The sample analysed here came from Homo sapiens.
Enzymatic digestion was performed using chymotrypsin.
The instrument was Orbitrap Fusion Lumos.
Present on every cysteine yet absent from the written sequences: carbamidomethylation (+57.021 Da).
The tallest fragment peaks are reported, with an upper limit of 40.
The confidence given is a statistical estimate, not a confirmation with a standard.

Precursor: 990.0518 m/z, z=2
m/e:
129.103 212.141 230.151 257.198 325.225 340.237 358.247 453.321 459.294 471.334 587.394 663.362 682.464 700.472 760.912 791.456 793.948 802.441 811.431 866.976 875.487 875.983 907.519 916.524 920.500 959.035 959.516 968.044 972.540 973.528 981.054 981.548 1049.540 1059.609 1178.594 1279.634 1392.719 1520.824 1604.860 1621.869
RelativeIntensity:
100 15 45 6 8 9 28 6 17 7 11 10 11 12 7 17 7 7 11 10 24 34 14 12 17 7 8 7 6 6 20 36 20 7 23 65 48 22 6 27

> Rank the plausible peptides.
TKKTKLTEEEKNRLNF
Certainty: 99%

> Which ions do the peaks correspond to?
y5 at 663.36; y6 at 791.46; y7 at 920.50; y8 at 1049.54; y9 at 1178.59; y10 at 1279.63; y11 at 1392.72; y12 at 1520.82; y12(2+) at 760.91; y13 at 1621.87; y13(2+) at 811.43; y14(2+) at 875.49; b2 at 230.15; b3 at 358.25; b4 at 459.29; b5 at 587.39; b6 at 700.47; b9 at 1059.61; b13(2+) at 793.95; b15(2+) at 907.52; y13-NH3 at 1604.86; y13-H2O(2+) at 802.44; y14-NH3(2+) at 866.98; b2-H2O at 212.14; b3-H2O at 340.24; b6-H2O at 682.46; prec-H2O(2+) at 981.05; prec-NH3(2+) at 981.55; int. KK at 257.20; int. KTKL at 471.33; y14(2+) 13C at 875.98

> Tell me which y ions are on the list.
y5, y6, y7, y8, y9, y10, y11, y12, y13 and y14.

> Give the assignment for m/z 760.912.
Assignment for m/z 760.912: y12(2+), i.e. the last 12 residues (KLTEEEKNRLNF), charge 2+.

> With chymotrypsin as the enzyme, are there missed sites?
2 missed: after L6 and L14.